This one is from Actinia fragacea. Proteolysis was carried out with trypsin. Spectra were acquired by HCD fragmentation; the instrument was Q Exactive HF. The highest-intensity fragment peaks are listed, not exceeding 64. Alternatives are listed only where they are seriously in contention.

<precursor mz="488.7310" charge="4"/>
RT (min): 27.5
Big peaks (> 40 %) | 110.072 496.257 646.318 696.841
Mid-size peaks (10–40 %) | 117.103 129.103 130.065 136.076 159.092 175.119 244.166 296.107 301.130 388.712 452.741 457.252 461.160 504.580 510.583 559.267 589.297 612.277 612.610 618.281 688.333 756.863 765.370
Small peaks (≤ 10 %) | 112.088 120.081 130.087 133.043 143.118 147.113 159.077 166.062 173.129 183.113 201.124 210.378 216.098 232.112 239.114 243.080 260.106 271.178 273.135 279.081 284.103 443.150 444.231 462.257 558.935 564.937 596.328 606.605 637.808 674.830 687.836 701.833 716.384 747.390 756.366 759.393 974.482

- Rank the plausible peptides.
  VC[+57.0215]YHTNWSQYRPGAGR - high

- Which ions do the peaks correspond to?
  y1	175.119
y5	457.252
y7 2+	388.712
y8 2+	452.741
y9 2+	496.257
y10 2+	589.297
y11 2+	646.318
y12 2+	696.841
y13 2+	765.370
y13 3+	510.583
y14 3+	564.937
y15 3+	618.281
b2	260.106
y6-NH3	596.328
y7-NH3	759.393
y8-NH3 2+	444.231
y9-NH3	974.482
y11-NH3 2+	637.808
y12-H2O 2+	687.836
y12-NH3 2+	688.333
y13-H2O 2+	756.366
y13-NH3 2+	756.863
a2	232.112
TN internal	216.098
HT internal	239.114
YH-CO internal	273.135
YH internal	301.130
C[+57.0215]YH internal	461.160
imm. H	110.072
imm. R-NH3	112.088
imm. C(cam)	133.043
imm. Y	136.076
imm. W	159.092